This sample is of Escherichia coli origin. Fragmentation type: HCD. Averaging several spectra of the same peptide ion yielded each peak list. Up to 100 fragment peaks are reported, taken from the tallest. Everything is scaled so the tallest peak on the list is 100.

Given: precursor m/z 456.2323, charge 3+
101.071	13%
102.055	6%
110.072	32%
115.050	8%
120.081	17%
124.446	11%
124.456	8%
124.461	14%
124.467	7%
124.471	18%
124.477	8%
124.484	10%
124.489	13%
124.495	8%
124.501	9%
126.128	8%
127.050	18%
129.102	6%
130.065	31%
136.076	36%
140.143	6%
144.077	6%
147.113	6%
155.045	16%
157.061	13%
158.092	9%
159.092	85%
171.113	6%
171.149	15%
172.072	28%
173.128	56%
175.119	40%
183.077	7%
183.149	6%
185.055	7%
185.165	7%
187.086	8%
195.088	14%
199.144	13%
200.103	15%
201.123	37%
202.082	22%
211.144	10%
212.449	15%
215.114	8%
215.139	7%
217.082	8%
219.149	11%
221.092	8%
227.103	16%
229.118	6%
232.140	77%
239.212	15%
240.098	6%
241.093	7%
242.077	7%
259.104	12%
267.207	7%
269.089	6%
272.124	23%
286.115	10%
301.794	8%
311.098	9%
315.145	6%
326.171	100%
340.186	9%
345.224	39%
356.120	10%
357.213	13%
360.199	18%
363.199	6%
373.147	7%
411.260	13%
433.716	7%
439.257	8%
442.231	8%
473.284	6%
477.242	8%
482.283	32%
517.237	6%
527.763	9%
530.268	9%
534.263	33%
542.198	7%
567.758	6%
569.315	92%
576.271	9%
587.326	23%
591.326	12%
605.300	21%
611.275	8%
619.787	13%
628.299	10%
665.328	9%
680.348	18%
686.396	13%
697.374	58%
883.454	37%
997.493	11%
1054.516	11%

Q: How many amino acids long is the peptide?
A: It contains 14 residues.

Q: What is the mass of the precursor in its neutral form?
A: 1365.675 Da = 3 × (m/z − 1.00728).

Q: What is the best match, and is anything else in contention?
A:
1. GNSEVGHVNLGAGR, 99%

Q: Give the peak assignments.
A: 175.119: y1, 232.140: y2, 360.199: y4, 473.284: y5, 587.326: y6, 686.396: y7, 172.072: b2, 259.104: b3, 158.092: y1-NH3, 215.114: y2-NH3, 155.045: b2-NH3, 241.093: b3-H2O, 242.077: b3-NH3, 144.077: a2, 102.055: Imm-E, 110.072: Imm-H

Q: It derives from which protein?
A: 2,3-bisphosphoglycerate-independent phosphoglycerate mutase (gpmI, P37689), residues 62 to 75.